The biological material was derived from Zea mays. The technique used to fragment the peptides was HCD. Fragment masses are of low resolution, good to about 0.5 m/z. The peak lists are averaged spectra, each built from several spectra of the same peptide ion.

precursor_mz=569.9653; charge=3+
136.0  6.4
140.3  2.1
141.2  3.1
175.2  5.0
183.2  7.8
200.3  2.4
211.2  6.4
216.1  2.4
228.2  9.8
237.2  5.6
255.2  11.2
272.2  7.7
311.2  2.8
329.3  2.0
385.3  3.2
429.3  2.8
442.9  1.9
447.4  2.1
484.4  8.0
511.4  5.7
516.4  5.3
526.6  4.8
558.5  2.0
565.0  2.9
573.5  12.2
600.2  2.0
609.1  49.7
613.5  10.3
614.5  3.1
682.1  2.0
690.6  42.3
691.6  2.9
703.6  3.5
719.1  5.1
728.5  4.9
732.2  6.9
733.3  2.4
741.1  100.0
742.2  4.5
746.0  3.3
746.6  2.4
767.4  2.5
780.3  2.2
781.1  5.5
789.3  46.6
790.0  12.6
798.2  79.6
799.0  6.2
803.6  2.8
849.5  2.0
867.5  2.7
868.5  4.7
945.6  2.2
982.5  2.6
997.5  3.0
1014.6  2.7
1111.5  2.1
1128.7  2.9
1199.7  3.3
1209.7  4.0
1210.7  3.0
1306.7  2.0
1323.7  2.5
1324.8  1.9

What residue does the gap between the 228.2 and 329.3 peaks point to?
For a gap of 101.1, the match is threonine (T), with residue mass 101.0.

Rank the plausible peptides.
INTYANFRDEVLPR (prob. 99%)

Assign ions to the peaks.
741.1 → y12^2+
798.2 → y13^2+
609.1 → y10^2+
789.3 → y13-H2O^2+
690.6 → y11^2+
573.5 → y9^2+
255.2 → y2-NH3
613.5 → y5
228.2 → b2
484.4 → y4
272.2 → y2
211.2 → b2-NH3
516.4 → y8^2+
719.1 → b12^2+
175.2 → y1
728.5 → y6
1199.7 → y10-NH3
385.3 → y3
614.5 → y5 isotope
1128.7 → y9-NH3
311.2 → b3-H2O
1014.6 → y8-NH3
867.5 → y7-NH3
767.4 → b13^2+
1323.7 → b11
200.3 → a2
1306.7 → b11-NH3
329.3 → b3
1324.8 → b11 isotope